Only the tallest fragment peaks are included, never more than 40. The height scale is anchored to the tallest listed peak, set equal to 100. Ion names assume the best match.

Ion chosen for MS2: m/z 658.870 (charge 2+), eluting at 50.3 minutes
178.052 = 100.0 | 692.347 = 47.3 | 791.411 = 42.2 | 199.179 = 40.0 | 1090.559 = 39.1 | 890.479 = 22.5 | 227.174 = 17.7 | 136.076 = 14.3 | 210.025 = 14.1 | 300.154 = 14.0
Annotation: y5 = 692.347, y6 = 791.411, y7 = 890.479, y9 = 1090.559, b2 = 227.174, a2 = 199.179, internal AEV = 300.154, Imm-Y = 136.076
Putative peptide: LLAEVVWPAYR 90%
Formula: C64H97N15O15
Intensity explained: 68%
Organism: Amycolatopsis mediterranei
Residues whose order the peaks leave open: A3-E4, W7-R11

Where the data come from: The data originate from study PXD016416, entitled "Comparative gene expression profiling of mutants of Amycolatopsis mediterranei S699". Sample origin: Amycolatopsis mediterranei S699. Sample details: material: cells. Enzyme used for proteolysis: trypsin. Data acquired on Q Exactive.